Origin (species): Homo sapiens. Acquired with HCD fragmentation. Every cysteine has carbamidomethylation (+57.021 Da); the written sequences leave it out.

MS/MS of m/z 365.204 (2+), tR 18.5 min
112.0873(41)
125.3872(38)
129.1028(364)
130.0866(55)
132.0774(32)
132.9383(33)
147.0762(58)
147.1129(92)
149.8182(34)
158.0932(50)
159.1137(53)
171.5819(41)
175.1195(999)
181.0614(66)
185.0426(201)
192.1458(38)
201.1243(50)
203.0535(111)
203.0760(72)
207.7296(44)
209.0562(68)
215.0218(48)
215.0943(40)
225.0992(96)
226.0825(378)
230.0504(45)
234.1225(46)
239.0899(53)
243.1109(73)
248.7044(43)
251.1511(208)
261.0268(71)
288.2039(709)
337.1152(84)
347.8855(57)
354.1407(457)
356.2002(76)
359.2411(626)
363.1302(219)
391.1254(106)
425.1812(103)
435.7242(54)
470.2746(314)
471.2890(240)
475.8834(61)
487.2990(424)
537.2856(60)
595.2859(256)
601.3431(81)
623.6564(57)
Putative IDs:
* QNQALR: 0.99
Mods: none
Molecular formula: C29H52N12O10
Bond coverage: 5 of 5
Measured neutral mass: 728.393 Da
Order not shown by the fragments: none
Interpreted peaks: 175.12 [y1]; 288.20 [y2]; 359.24 [y3]; 487.30 [y4]; 601.34 [y5]; 243.11 [b2]; 158.09 [y1-NH3]; 470.27 [y4-NH3]; 225.10 [b2-H2O]; 226.08 [b2-NH3]; 354.14 [b3-NH3]; 425.18 [b4-NH3]; 356.20 [parent-H2O^2]; 112.09 [imm(R-NH3)]